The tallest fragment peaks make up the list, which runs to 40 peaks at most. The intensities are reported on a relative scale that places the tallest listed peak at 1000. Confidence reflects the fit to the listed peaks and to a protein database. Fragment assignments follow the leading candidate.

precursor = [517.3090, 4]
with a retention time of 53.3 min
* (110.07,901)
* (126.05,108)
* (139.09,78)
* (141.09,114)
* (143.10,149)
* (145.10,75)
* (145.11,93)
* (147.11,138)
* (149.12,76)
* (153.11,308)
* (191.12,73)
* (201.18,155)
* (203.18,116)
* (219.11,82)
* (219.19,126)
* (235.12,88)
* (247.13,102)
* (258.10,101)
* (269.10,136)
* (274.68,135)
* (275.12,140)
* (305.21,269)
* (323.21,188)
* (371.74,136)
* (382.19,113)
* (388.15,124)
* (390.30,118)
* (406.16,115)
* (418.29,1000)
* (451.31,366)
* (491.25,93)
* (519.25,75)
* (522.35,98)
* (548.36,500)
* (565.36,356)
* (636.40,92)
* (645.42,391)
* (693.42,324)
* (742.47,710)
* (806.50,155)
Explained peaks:
451.31,y1 +K(itraq8)
548.36,y2 +P
274.68,y2++
645.42,y3 +P
323.21,y3++
742.47,y4 +P
371.74,y4++
418.29,b1 +(itraq8)-I
565.36,b2 +F
636.40,b3 +A
693.42,b4 +G
806.50,b5 +I
390.30,a1
191.12,int FA-CO
219.11,int FA
235.12,int HP
247.13,int HH-CO
269.10,int MH
275.12,int HH
382.19,int IMH
406.16,int MHH
110.07,imm. H
305.21,cleaved tag
Suggested sequence: (itraq8)-IFAGIIMHHPPPK(itraq8)
ID confidence: 0.99
Mods: an iTRAQ 8-plex tag on the N-terminus and an iTRAQ 8-plex tag on K13 | Formula: C84[13C]14H156N24[15N]2O20S | Calculated mass: 2065.2120 Da | Mass error: -2.5 ppm | Observed mass: 2065.207 Da | Order not shown by the fragments: I6-H9

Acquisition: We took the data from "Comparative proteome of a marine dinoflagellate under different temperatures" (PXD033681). The sample comes from Prorocentrum donghaiense. Conditions of this sample: material: cells; medium: K medium in filtered seawater (30 psu); itraq mix: 19, 22, 25 and 28 °C, two biological replicates each. Enzyme used for proteolysis: trypsin. Recorded with HCD fragmentation (instrument: Q Exactive).